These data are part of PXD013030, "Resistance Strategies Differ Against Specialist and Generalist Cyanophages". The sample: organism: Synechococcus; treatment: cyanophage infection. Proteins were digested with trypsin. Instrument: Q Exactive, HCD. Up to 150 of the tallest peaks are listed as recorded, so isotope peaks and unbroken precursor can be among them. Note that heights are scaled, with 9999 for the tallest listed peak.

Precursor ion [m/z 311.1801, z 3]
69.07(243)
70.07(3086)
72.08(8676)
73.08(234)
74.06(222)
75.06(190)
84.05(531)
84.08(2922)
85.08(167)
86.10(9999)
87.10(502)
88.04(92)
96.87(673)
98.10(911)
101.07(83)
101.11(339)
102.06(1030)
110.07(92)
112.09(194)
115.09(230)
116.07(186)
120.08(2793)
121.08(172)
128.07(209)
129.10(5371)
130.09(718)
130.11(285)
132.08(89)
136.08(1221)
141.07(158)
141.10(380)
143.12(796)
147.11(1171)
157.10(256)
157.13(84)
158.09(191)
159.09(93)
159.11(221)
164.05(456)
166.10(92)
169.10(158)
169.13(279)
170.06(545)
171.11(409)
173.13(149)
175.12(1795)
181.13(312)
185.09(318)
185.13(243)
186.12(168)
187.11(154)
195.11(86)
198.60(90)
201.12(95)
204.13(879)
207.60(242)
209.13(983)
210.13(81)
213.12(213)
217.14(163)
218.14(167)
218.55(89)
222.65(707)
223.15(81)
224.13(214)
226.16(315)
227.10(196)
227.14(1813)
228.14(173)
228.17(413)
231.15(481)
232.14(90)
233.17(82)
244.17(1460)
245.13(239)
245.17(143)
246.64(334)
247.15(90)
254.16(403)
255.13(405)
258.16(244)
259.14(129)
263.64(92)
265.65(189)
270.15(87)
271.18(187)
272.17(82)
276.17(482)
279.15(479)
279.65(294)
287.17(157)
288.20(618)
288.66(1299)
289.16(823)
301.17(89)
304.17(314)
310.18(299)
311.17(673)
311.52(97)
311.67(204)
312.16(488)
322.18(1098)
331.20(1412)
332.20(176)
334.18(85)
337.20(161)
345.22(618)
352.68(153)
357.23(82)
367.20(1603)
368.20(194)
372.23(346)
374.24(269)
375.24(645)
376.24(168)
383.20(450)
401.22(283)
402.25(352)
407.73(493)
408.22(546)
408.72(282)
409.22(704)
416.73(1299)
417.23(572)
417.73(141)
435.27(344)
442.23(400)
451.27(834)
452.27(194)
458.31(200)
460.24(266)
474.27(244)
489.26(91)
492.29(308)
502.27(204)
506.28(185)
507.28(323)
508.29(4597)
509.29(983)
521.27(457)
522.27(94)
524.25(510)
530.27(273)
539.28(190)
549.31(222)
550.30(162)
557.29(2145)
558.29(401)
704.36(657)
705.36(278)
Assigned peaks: y1 +K = 147.11, y1++ = 74.06, y2 +P = 244.17, y3 +S = 331.20, y3++ = 166.10, y4 +E = 460.24, y5 +P = 557.29, y5++ = 279.15, y6 +F = 704.36, y6++ = 352.68, y7++ +K = 416.73, b2 +VK = 228.17, b3 +F = 375.24, b5++ +PE = 301.17, y1-H2O = 129.10, y1-NH3 = 130.09, y2-H2O = 226.16, y2-NH3 = 227.14, y3-H2O++ = 157.10, y4-H2O = 442.23, y5-H2O = 539.28, y5-H2O++ = 270.15, y7-H2O++ = 407.73, y7-NH3++ = 408.22, b3-H2O = 357.23, internal-KFPE = 502.27, Imm-P = 70.07, Imm-V = 72.08, Imm-E-H2O = 84.05, Imm-K-NH3 = 84.08, Imm-K = 101.11, Imm-E = 102.06, Imm-F = 120.08, Imm-V 13C = 73.08, Imm-K-NH3 13C = 85.08, Imm-F 13C = 121.08, y1-H2O 13C = 130.11, y2-NH3 13C = 228.14, y2 13C = 245.17, y3 13C = 332.20, b3 13C = 376.24, y7-NH3++ 13C = 408.72, y7++ 13C = 417.23, y7++ 13C2 = 417.73, y5 13C = 558.29, y6 13C = 705.36
Putative peptide: VKFPESPK 99%
Monoisotopic mass: 930.5175 Da
Mass error: +1.1 ppm
Cleavages seen: 7 of 7
Observed mass: 930.518 Da